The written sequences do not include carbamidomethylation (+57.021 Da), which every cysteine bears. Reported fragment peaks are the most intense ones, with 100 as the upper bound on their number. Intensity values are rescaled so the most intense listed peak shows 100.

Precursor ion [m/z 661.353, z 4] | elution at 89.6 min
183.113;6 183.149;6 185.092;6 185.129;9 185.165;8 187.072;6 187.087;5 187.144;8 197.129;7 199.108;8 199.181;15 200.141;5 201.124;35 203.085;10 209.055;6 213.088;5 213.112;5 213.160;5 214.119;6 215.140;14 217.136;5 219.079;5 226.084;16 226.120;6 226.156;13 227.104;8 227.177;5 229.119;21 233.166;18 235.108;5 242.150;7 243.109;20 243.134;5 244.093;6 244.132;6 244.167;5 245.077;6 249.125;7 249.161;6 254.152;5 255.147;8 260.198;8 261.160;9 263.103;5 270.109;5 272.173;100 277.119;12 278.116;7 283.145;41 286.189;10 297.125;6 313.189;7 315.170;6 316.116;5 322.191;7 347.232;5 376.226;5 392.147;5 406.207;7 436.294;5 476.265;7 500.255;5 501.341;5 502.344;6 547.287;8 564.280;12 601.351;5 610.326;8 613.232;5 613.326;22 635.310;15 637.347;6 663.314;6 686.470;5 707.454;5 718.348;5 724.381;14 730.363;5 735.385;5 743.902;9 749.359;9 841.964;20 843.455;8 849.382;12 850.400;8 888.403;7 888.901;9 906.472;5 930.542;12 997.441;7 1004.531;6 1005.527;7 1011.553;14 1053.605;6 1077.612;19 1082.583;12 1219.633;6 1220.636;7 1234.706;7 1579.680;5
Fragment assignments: 322.191: y2, 613.326: y5, 1011.553: y9, 1082.583: y10, 1219.633: y11, 610.326: y11++, 743.902: y14++, 841.964: y16++, 229.119: b2, 718.348: b7, 735.385: y14-NH3++, 201.124: a2, 1220.636: y11 isotope
Sequences that fit:
1. VEGEGVFEIPVGPIHAGVIEPGHFR - high
PTMs: none
Theoretical neutral mass: 2641.3653 Da
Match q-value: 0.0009
Organism: Kuenenia stuttgartiensis

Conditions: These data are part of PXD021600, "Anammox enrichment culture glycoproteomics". The study's record names Candidatus Kuenenia stuttgartensis and Candidatus Brocadia sapporoensis. Recorded for this sample: material: enrichment culture biomass. The protease used was trypsin. MS/MS on Q Exactive, fragmentation by HCD.